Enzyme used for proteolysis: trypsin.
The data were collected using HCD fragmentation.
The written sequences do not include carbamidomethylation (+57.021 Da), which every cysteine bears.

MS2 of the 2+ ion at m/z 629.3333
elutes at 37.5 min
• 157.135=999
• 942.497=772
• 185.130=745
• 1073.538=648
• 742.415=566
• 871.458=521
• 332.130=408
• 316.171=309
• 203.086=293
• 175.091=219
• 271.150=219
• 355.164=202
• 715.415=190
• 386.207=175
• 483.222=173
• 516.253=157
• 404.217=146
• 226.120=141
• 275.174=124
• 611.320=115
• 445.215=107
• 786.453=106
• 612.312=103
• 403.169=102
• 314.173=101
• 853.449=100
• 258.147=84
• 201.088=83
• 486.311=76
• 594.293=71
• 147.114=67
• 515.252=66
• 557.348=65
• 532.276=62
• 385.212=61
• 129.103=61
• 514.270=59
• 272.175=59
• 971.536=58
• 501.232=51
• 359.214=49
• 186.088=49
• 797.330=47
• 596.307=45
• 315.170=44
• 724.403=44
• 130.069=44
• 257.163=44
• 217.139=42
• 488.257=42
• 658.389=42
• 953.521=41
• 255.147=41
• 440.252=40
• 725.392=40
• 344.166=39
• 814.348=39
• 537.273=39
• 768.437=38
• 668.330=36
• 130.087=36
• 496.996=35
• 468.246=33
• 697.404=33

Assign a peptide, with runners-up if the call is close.
1. AIMAQ[+0.9840]LPQEQK: 99%

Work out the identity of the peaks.
147.114 (y1) | 275.174 (y2) | 404.217 (y3) | 532.276 (y4) | 315.170 (y5^2+) | 742.415 (y6) | 871.458 (y7) | 942.497 (y8) | 1073.538 (y9) | 537.273 (y9^2+) | 185.130 (b2) | 316.171 (b3) | 516.253 (b5) | 129.103 (y1-H2O) | 130.087 (y1-NH3) | 257.163 (y2-H2O) | 258.147 (y2-NH3) | 386.207 (y3-H2O) | 514.270 (y4-H2O) | 515.252 (y4-NH3) | 724.403 (y6-H2O) | 725.392 (y6-NH3) | 853.449 (y7-H2O) | 612.312 (b6-NH3) | 157.135 (a2) | 488.257 (a5) | 175.091 (int. MA-CO) | 201.088 (int. AQ[+0.9840]) | 203.086 (int. MA) | 226.120 (int. PQ) | 314.173 (int. AQ[+0.9840]L) | 332.130 (int. MAQ[+0.9840]) | 355.164 (int. PQE) | 445.215 (int. IMAQ[+0.9840]) | 468.246 (int. Q[+0.9840]LPQ) | 483.222 (int. PQEQ)

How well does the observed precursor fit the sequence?
Calculated m/z 629.3290 implies an error of +6.8 ppm.